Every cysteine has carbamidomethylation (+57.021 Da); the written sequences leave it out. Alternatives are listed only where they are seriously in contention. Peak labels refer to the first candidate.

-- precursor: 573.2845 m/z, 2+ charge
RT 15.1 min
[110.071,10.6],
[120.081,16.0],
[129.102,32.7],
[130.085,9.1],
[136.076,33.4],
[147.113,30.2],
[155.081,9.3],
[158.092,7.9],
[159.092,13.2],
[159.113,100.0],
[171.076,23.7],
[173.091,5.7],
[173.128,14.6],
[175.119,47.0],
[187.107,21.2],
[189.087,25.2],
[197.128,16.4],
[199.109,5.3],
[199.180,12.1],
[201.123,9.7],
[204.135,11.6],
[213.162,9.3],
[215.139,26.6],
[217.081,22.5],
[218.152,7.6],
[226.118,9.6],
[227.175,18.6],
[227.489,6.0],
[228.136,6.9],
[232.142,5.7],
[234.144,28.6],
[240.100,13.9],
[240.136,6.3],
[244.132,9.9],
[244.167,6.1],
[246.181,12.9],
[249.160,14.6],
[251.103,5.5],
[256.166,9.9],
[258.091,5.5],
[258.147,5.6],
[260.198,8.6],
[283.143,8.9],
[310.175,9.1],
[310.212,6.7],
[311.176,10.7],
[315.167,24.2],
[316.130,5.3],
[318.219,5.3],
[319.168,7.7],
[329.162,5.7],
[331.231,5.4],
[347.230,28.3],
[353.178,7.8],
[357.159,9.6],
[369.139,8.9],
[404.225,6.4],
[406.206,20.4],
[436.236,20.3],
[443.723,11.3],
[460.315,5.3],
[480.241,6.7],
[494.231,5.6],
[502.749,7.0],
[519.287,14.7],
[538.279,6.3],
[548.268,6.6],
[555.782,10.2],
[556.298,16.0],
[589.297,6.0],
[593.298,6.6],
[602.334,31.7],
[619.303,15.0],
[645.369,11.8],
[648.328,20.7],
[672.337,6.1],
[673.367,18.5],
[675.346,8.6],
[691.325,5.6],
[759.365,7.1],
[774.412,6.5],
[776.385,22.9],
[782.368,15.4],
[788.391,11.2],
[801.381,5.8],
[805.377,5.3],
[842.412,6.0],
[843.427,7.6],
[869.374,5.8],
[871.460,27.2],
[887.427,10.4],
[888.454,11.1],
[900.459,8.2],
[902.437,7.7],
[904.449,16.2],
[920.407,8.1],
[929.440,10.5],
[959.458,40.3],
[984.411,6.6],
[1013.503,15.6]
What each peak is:
  159.113 a2
  959.458 y9
  129.102 y1-H2O
  602.334 y5
  147.113 y1
  187.107 b2
  673.367 y6
  246.181 y2
  788.391 y7
  244.132 b3
  357.159 internal PCV
  226.118 b3-H2O
  130.085 y1-NH3
  902.437 y8
  480.241 y9^2+
ID: SVGNDAPCVVK
Certainty: 99%
Also possible: -
Calculated mass: 1144.5547 Da
Mass error: -0.2 ppm
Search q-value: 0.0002
Protein: Serine/threonine-protein kinase VRK1 (VRK1, Q32PI1)
Residues: 61-71
Protein's organism: Bos taurus
Measured neutral mass: 1144.554 Da
Order not fixed by the main ion series: S1-V2, P7-V9

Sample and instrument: The specimen is from Bos taurus. Experimental condition: strain: Holstein; material: rumen epithelium. For digestion, trypsin was used. Run on Q Exactive HF, fragmented with HCD.